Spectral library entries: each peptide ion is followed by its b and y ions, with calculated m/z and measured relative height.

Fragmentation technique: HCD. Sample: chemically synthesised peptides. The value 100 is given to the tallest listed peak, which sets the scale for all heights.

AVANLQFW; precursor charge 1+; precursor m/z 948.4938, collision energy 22
171.113 2 b2
205.097 5 y1
242.150 5 b3
352.166 9 y2
356.193 23 b4
469.277 47 b5
480.224 32 y3
593.308 12 y4
597.336 83 b6
707.351 10 y5
744.404 100 b7
778.388 15 y6

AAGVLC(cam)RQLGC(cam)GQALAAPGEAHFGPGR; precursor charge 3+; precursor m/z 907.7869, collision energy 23
175.119 5 y1
200.103 3 b3
299.171 5 b4
329.193 4 y3
386.215 9 y4
512.752 53 y10^2
533.283 5 y5
548.270 17 y11^2
583.789 11 y12^2
640.331 5 y13^2
670.342 8 y6
686.335 24 b13^2
721.853 52 b14^2
728.387 4 b7
741.379 6 y7
778.395 24 b15^2
813.914 25 b16^2
849.432 20 b17^2
870.422 5 y8
876.915 9 y18^2
927.443 5 y9
969.530 8 b9
1024.496 100 y10
1026.509 18 b21^2
1095.533 32 y11
1166.570 26 y12
1168.573 9 b23^2
1279.654 8 y13
1697.857 7 b17

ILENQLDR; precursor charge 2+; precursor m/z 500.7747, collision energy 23
175.119 6 y1
227.175 43 b2
290.146 7 y2
356.218 6 b3
387.691 5 y6^2
403.230 8 y3
444.233 16 y7^2
470.261 2 b4
531.289 5 y4
645.331 24 y5
774.374 100 y6
826.430 4 b7
887.458 25 y7

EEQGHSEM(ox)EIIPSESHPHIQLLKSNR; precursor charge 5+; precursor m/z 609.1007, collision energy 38
175.119 22 y1
259.092 5 b2
309.190 4 y5^2
365.732 5 y6^2
376.194 37 y3
399.157 8 b7^2
402.575 10 y10^3
472.674 6 b8^2
486.303 8 y8^2
504.289 44 y4
549.297 22 y14^3
554.833 26 y9^2
581.648 97 y15^3
603.359 100 y10^2
617.373 38 y5
668.263 8 b6
671.889 17 y11^2
715.405 23 y12^2
730.457 34 y6
779.926 25 y13^2
823.442 93 y14^2
858.516 49 y7
871.968 66 y15^2
944.341 11 b8
971.600 30 y8
1073.384 15 b9
1108.659 14 y9
1186.468 6 b10
1205.711 68 y10

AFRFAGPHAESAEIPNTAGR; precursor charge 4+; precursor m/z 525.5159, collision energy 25
175.119 2 y1
232.140 2 y2
303.178 4 y3
308.164 62 y6^2
364.706 2 y7^2
375.214 1 b3
404.225 8 y4
478.248 2 b9^2
518.268 14 y5
522.282 2 b4
526.594 11 y16^3
542.770 6 b10^2
586.286 6 b11^2
593.319 2 b5
615.321 39 y6
621.804 11 b12^2
623.308 2 b18^3
686.326 100 b13^2
742.868 24 b14^2

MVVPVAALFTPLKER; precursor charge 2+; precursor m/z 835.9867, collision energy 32
175.119 6 y1
231.116 59 b2
304.162 1 y2
330.185 11 b3
427.237 4 b4
432.257 1 y3
502.300 1 y8^2
526.306 1 b5
573.338 16 y10^2
597.343 2 b6
622.872 4 y11^2
642.393 18 y5
668.380 1 b7
671.398 100 y12^2
720.932 18 y13^2
743.441 20 y6
781.464 1 b8
890.509 49 y7
1003.594 30 y8
1074.631 32 y9
1145.668 35 y10
1244.736 8 y11
1341.789 71 y12
1440.857 1 y13

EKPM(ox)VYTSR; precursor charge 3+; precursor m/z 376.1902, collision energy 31
175.119 26 y1
182.103 1 y3^2
258.145 1 b2
262.151 23 y2
263.635 1 y4^2
363.199 100 y3
435.213 1 y7^2
499.260 1 y8^2
502.233 3 b4
526.262 53 y4
601.301 2 b5
625.330 12 y5
772.366 1 y6

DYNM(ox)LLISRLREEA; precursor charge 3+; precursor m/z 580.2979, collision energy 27
279.098 8 b2
393.140 3 b3
430.733 4 y7^2
487.275 14 y8^2
540.176 3 b4
543.817 18 y9^2
600.359 19 y10^2
673.877 28 y11^2
730.898 100 y12^2
812.430 2 y13^2

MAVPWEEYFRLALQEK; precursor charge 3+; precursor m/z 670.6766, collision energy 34
147.113 25 y1
203.085 99 b2
276.155 10 y2
302.153 16 b3
404.214 7 y3
517.298 11 y4
584.330 5 y9^2
588.335 6 y5
648.851 9 y10^2
701.419 6 y6
713.372 26 y11^2
806.412 42 y12^2
854.938 100 y13^2
857.520 6 y7
939.991 5 y15^2
1004.589 5 y8
1167.652 8 y9
1296.695 10 y10
1425.737 16 y11
1611.817 8 y12